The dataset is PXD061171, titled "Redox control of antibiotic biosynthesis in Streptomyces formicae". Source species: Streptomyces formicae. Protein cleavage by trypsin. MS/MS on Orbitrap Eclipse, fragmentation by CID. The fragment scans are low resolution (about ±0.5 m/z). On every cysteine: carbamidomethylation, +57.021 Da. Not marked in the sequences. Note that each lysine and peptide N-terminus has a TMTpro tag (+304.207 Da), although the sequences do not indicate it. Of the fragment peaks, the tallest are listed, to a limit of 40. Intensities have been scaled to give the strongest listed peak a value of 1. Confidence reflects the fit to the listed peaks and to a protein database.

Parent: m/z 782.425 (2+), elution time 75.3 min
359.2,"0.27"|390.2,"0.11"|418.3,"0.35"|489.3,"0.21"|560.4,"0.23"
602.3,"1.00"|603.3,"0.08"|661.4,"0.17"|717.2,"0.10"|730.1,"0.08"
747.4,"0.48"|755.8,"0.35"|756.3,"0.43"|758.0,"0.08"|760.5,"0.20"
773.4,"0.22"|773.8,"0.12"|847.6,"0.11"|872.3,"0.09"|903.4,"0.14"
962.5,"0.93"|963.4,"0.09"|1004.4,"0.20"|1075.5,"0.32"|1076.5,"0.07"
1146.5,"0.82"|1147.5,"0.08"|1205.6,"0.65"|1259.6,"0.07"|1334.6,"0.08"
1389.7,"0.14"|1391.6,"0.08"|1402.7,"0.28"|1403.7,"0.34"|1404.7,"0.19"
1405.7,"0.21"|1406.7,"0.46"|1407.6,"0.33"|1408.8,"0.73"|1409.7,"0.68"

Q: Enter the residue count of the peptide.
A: A total of 11 residues.

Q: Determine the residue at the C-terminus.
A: Arginine, symbol R.

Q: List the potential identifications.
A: LAATWDQDLAR
Probability correct: 0.99

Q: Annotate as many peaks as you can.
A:
* 359.2 = y3
* 602.3 = y5
* 717.2 = y6
* 903.4 = y7
* 1004.4 = y8
* 1075.5 = y9
* 1146.5 = y10
* 418.3 = b1
* 489.3 = b2
* 560.4 = b3
* 661.4 = b4
* 847.6 = b5
* 962.5 = b6
* 1205.6 = b8
* 1389.7 = b10
* 390.2 = a1
* 773.4 = p-H2O²⁺
* 603.3 = y5 isotope
* 963.4 = b6 isotope
* 1076.5 = y9 isotope
* 1147.5 = y10 isotope

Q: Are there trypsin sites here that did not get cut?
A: None were missed.

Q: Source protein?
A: Beta-glucosidase (KY5_2472c, A0A291Q6S7), residues 84 to 94.

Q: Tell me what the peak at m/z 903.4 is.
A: What appears at m/z 903.4 is y7, namely the last 7 residues (WDQDLAR), charge 1+.